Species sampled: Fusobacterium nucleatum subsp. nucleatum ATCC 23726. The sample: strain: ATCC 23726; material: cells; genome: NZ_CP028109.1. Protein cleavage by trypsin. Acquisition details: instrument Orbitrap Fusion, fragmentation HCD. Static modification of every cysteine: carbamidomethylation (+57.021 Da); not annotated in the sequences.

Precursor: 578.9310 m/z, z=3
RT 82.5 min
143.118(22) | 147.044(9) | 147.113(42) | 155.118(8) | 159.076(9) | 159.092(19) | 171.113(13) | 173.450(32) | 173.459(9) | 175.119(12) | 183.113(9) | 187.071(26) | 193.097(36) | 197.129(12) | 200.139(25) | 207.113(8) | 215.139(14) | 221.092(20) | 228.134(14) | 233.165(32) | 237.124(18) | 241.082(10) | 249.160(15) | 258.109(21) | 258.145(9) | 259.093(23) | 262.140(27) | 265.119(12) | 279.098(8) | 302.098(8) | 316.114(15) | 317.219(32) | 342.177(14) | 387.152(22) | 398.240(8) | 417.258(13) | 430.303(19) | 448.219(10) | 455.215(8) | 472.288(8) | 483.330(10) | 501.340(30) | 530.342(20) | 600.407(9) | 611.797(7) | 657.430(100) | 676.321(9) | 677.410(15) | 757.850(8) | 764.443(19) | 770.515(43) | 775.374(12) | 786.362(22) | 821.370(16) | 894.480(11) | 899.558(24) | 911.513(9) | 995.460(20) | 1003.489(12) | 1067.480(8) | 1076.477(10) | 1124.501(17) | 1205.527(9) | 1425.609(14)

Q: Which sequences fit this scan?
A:
1) YGYEINRFDEWDK	almost certain

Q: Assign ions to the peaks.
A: {"147.113": "y1+", "159.092": "imm. W", "193.097": "a2+", "221.092": "b2+", "262.140": "y2+", "448.219": "y3+", "611.797": "y9++", "676.321": "y10++", "757.850": "y11++", "786.362": "y12++", "995.460": "y7+"}
Probably co-isolated: AGEEIGVALGIK/2 at m/z 578.83, with b3+ 258.109, y3+ 317.219, b4+ 387.152, y4+ 430.303, y5+ 501.340, y6+ 600.407, y7+ 657.430, y8+ 770.515, y9+ 899.558